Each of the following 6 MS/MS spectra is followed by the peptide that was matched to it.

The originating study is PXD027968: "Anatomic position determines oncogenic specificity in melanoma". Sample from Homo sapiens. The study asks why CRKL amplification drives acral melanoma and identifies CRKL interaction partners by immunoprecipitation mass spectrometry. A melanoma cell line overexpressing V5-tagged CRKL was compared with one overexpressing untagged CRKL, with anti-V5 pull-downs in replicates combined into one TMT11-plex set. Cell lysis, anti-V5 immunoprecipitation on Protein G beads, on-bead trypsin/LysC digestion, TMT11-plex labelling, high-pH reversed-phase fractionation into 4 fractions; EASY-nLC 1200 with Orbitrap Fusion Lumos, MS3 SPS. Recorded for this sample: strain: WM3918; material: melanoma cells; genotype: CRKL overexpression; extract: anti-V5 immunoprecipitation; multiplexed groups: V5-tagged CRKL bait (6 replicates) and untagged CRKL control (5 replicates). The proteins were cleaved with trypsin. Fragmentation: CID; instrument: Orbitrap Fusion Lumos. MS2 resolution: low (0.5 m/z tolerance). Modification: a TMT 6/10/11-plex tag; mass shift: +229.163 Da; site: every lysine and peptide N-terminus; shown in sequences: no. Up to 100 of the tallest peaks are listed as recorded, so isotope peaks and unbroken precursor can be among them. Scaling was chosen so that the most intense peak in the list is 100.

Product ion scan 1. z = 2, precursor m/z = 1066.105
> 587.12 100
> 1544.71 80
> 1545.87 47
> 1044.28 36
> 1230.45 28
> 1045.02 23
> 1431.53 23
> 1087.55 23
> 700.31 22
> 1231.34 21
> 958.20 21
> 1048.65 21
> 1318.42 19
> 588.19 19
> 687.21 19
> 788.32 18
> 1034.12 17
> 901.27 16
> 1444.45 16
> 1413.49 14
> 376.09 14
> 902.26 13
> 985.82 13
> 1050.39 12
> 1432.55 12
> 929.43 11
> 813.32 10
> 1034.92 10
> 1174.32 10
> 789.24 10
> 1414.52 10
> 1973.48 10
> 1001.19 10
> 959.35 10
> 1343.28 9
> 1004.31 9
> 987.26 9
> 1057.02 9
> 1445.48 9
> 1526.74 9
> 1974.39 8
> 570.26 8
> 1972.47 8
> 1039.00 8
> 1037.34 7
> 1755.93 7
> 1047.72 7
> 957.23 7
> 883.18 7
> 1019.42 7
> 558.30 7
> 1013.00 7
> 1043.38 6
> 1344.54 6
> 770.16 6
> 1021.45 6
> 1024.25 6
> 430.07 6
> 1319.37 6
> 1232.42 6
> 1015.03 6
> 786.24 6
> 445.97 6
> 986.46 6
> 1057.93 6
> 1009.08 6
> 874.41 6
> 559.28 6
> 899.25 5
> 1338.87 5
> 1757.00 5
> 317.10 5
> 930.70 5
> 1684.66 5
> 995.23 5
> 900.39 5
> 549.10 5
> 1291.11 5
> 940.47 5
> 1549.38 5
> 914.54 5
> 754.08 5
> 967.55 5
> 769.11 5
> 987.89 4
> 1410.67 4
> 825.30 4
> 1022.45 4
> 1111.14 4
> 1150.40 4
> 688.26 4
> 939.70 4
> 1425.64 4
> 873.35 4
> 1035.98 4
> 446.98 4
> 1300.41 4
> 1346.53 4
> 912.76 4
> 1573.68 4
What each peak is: 376.09 -> y1, 587.12 -> y3, 700.31 -> y4, 813.32 -> y5, 957.23 -> y7, 1044.28 -> y8, 1230.45 -> y10, 1444.45 -> y12, 1573.68 -> y13, 317.10 -> b1, 430.07 -> b2, 558.30 -> b3, 687.21 -> b4, 788.32 -> b5, 901.27 -> b6, 958.20 -> b7, 1087.55 -> b8, 1174.32 -> b9, 1318.42 -> b11, 1431.53 -> b12, 1544.71 -> b13, 570.26 -> y3-NH3, 1684.66 -> y14-NH3, 770.16 -> b5-H2O, 1300.41 -> b11-H2O, 1413.49 -> b12-H2O, 1526.74 -> b13-H2O, 873.35 -> a6, 1057.02 -> precursor-H2O++, 588.19 -> y3 iso1, 688.26 -> b4 iso1, 789.24 -> b5 iso1, 959.35 -> b7 iso1, 1319.37 -> b11 iso1, 1432.55 -> b12 iso1, 1445.48 -> y12 iso1, 1545.87 -> b13 iso1
ID: SIQETLGESGSLLPNK
Reliability: 0.99
PTMs: only the fixed ones; Molecular formula: C87[13C]8H161N21[15N]2O31; Matched intensity: 59%; Precursor neutral mass: 2130.195 Da

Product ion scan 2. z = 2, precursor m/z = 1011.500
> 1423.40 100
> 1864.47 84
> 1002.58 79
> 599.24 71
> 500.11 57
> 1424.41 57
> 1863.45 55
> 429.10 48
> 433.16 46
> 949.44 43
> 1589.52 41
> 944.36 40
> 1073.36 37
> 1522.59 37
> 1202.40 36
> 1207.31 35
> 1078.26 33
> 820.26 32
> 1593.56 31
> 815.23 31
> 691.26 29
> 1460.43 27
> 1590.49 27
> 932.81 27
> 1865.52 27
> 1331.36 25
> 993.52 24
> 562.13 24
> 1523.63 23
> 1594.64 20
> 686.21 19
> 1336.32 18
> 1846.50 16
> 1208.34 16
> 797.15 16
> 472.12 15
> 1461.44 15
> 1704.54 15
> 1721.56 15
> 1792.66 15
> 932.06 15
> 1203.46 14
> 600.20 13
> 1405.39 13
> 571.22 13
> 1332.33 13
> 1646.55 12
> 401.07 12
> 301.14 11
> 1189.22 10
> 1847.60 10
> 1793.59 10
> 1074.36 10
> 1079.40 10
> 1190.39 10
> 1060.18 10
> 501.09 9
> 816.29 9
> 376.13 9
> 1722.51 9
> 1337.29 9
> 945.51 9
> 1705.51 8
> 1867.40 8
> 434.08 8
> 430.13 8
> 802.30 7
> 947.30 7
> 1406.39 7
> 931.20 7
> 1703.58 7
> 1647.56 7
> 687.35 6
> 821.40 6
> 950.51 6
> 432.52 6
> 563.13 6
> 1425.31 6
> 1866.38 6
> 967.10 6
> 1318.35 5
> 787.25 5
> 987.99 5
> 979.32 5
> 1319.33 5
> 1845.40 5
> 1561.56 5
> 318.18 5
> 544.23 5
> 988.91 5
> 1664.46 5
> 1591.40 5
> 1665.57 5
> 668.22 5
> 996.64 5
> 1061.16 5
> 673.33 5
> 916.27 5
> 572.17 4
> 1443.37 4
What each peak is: 376.13 -> y1, 433.16 -> y2, 562.13 -> y3, 691.26 -> y4, 820.26 -> y5, 949.44 -> y6, 1078.26 -> y7, 1207.31 -> y8, 1336.32 -> y9, 1423.40 -> y10, 1522.59 -> y11, 1593.56 -> y12, 1721.56 -> y13, 301.14 -> b1, 429.10 -> b2, 500.11 -> b3, 599.24 -> b4, 686.21 -> b5, 815.23 -> b6, 944.36 -> b7, 1073.36 -> b8, 1202.40 -> b9, 1331.36 -> b10, 1460.43 -> b11, 1589.52 -> b12, 1646.55 -> b13, 544.23 -> y3-H2O, 673.33 -> y4-H2O, 802.30 -> y5-H2O, 931.20 -> y6-H2O, 1318.35 -> y9-H2O, 1405.39 -> y10-H2O, 1703.58 -> y13-H2O, 1704.54 -> y13-NH3, 668.22 -> b5-H2O, 1443.37 -> b11-NH3, 401.07 -> a2, 472.12 -> a3, 571.22 -> a4, 787.25 -> a6, 916.27 -> a7, 1561.56 -> a12, 797.15 -> y12++ or b6-H2O, 1002.58 -> precursor-H2O++, 430.13 -> b2 iso1, 434.08 -> y2 iso1, 501.09 -> b3 iso1, 563.13 -> y3 iso1, 600.20 -> b4 iso1, 687.35 -> b5 iso1, 816.29 -> b6 iso1, 821.40 -> y5 iso1, 945.51 -> b7 iso1, 950.51 -> y6 iso1, 1074.36 -> b8 iso1, 1079.40 -> y7 iso1, 1203.46 -> b9 iso1, 1208.34 -> y8 iso1, 1332.33 -> b10 iso1, 1337.29 -> y9 iso1, 1424.41 -> y10 iso1, 1461.44 -> b11 iso1, 1523.63 -> y11 iso1, 1590.49 -> b12 iso1, 1594.64 -> y12 iso1, 1647.56 -> b13 iso1, 1705.51 -> y13-NH3 iso1, 1722.51 -> y13 iso1
ID: AQAVSEEEEEEEGK
Reliability: 0.99
PTMs: only the fixed ones; Molecular formula: C78[13C]8H138N18[15N]2O35; Matched intensity: 78%; Precursor neutral mass: 2020.985 Da

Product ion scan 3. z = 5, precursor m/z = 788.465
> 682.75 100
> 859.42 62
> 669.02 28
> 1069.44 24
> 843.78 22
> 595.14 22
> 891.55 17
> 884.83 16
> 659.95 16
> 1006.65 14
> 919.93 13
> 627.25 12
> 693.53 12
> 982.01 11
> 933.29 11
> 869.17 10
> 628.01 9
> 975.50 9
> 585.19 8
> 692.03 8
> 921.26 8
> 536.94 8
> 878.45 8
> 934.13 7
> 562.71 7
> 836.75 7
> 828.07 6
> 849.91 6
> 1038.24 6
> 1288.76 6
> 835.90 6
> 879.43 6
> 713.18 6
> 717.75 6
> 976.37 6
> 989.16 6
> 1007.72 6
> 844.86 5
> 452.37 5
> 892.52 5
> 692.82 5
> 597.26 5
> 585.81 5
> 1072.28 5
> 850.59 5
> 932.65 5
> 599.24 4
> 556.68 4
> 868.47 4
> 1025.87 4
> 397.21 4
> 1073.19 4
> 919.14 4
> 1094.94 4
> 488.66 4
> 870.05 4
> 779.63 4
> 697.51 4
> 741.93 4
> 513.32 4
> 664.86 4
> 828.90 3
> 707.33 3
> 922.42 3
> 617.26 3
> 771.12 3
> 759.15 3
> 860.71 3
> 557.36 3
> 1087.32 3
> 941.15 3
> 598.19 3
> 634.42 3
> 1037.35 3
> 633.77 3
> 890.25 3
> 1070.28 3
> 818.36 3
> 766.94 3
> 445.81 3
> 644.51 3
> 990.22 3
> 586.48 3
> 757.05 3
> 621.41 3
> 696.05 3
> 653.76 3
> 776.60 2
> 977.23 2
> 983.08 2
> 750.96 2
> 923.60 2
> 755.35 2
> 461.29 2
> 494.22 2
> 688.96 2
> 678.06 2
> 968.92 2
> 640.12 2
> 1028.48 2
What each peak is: 597.26 -> y5, 878.45 -> y8, 975.50 -> y9, 585.19 -> y11++, 682.75 -> y13++, 884.83 -> y17++, 933.29 -> y18++, 982.01 -> y19++, 1006.65 -> y29+++, 513.32 -> b3, 707.33 -> b5, 843.78 -> b14++, 976.37 -> y9 iso1
ID: AVLPPTLPQPASHFPPPPPPPPLPPPPPPLAPVLLR
Reliability: 0.90
PTMs: only the fixed ones; Molecular formula: C191[13C]4H302N43[15N]O42; Matched intensity: 29%; Precursor neutral mass: 3937.289 Da

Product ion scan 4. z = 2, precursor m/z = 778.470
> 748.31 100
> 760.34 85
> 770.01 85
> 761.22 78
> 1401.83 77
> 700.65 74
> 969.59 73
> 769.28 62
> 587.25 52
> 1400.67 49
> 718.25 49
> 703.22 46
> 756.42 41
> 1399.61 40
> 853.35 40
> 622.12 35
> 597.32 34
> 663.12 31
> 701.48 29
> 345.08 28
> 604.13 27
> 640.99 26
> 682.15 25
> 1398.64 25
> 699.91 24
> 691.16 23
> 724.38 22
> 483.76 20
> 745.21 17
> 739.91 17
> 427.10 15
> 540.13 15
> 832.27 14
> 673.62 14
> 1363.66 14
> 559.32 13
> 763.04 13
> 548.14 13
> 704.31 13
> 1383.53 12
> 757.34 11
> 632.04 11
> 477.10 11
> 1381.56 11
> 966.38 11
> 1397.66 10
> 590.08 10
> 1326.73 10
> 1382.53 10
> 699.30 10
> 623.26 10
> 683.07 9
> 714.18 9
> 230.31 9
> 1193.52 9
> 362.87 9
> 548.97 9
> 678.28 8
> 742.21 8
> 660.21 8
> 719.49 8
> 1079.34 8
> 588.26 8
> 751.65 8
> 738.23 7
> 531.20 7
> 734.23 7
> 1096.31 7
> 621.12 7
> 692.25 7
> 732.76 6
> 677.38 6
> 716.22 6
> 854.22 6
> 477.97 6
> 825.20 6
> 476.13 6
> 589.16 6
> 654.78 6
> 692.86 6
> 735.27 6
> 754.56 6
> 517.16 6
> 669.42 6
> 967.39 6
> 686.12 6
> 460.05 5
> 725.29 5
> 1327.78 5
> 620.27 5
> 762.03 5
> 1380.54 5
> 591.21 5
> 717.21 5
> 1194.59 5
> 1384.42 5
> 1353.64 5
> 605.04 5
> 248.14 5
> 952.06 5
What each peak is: 362.87 -> y3, 477.10 -> y4, 590.08 -> y5, 703.22 -> y6, 832.27 -> y7, 969.59 -> y8, 587.25 -> b1, 724.38 -> b2, 853.35 -> b3, 966.38 -> b4, 483.76 -> b4++, 1193.52 -> b6, 597.32 -> b6++, 640.99 -> b7++, 1381.56 -> b8, 345.08 -> y3-H2O, 460.05 -> y4-NH3, 1363.66 -> b8-H2O, 559.32 -> a1, 1353.64 -> a8, 769.28 -> precursor-H2O++, 588.26 -> b1 iso1, 591.21 -> y5 iso1, 704.31 -> y6 iso1, 725.29 -> b2 iso1, 854.22 -> b3 iso1, 967.39 -> b4 iso1, 1194.59 -> b6 iso1, 1382.53 -> b8 iso1
ID: KHELLNSTR
Reliability: 0.99
PTMs: only the fixed ones; Molecular formula: C62[13C]8H120N18[15N]2O19; Matched intensity: 30%; Precursor neutral mass: 1554.925 Da

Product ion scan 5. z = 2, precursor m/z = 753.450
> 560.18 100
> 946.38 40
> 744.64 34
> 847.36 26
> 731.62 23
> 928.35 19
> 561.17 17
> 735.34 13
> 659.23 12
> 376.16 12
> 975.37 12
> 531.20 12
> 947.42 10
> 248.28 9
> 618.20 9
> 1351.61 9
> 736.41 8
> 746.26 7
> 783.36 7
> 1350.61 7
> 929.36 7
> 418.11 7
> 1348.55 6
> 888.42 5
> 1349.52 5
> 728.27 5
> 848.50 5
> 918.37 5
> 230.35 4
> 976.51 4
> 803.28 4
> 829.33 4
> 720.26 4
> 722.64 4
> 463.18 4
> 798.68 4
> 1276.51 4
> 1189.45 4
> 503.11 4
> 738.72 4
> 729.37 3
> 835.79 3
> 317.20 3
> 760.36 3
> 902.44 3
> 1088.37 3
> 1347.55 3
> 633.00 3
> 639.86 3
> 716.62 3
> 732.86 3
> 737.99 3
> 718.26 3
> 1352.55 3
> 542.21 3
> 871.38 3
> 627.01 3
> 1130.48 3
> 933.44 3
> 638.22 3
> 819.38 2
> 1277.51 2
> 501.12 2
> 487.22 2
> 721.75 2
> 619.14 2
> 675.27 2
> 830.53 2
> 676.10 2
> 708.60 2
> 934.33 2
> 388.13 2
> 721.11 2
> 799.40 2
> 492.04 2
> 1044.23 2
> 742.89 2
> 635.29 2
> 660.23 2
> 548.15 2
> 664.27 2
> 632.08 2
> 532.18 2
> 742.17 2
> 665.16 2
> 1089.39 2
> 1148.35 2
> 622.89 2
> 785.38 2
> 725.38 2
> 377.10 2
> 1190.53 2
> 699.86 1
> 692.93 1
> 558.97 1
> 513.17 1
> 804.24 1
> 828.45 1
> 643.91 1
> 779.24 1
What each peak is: 376.16 -> y1, 463.18 -> y2, 560.18 -> y3, 659.23 -> y4, 760.36 -> y5, 888.42 -> y6, 975.37 -> y7, 317.20 -> b1, 418.11 -> b2, 531.20 -> b3, 618.20 -> b4, 746.26 -> b5, 847.36 -> b6, 946.38 -> b7, 1130.48 -> b9, 542.21 -> y3-H2O, 871.38 -> y6-NH3, 728.27 -> b5-H2O, 829.33 -> b6-H2O, 928.35 -> b7-H2O, 503.11 -> a3, 718.26 -> a5, 819.38 -> a6, 918.37 -> a7, 744.64 -> precursor-H2O++, 377.10 -> y1 iso1, 532.18 -> b3 iso1, 561.17 -> y3 iso1, 619.14 -> b4 iso1, 660.23 -> y4 iso1, 848.50 -> b6 iso1, 947.42 -> b7 iso1, 976.51 -> y7 iso1
ID: STLSQTVPSK
Reliability: 0.99
PTMs: only the fixed ones; Molecular formula: C60[13C]8H118N14[15N]2O21; Matched intensity: 62%; Precursor neutral mass: 1504.885 Da

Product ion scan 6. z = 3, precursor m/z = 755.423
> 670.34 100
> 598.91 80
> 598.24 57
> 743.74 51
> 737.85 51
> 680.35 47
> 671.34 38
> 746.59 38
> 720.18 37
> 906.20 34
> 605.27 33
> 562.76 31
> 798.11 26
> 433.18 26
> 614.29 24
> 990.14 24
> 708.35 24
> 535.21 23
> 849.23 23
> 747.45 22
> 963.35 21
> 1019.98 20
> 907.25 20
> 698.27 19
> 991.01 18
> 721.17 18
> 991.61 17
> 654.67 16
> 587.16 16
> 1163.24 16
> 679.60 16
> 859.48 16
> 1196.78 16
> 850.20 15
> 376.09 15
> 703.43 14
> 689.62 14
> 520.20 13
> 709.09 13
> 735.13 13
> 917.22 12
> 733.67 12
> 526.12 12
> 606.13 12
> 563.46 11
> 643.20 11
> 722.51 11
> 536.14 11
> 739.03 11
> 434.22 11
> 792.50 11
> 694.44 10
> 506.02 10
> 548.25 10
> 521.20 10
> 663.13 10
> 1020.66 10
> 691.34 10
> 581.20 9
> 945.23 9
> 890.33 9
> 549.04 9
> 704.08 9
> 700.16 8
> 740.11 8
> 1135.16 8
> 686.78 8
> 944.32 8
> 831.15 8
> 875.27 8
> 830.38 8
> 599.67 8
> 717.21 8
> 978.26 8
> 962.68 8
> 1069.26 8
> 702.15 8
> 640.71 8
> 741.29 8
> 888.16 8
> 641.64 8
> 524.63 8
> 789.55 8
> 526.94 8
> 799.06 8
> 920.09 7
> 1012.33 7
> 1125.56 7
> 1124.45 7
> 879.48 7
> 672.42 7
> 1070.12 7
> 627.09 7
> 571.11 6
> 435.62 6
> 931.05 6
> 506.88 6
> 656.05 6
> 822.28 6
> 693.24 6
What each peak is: 376.09 -> y1, 433.18 -> y2, 548.25 -> y3, 605.27 -> y4, 720.18 -> y5, 849.23 -> y6, 906.20 -> y7, 1069.26 -> y8, 535.21 -> y8++, 627.09 -> y10++, 798.11 -> y13++, 670.34 -> b4, 1124.45 -> b8, 562.76 -> b8++, 598.24 -> b9++, 680.35 -> b10++, 708.35 -> b11++, 830.38 -> b13++, 587.16 -> y4-H2O, 702.15 -> y5-H2O, 606.13 -> y4 iso1, 671.34 -> b4 iso1, 721.17 -> y5 iso1, 850.20 -> y6 iso1, 907.25 -> y7 iso1, 1070.12 -> y8 iso1
ID: IITIPPFLAYGEDGDGK
Reliability: 0.99
PTMs: only the fixed ones; Molecular formula: C100[13C]8H168N20[15N]2O30; Matched intensity: 40%; Precursor neutral mass: 2263.247 Da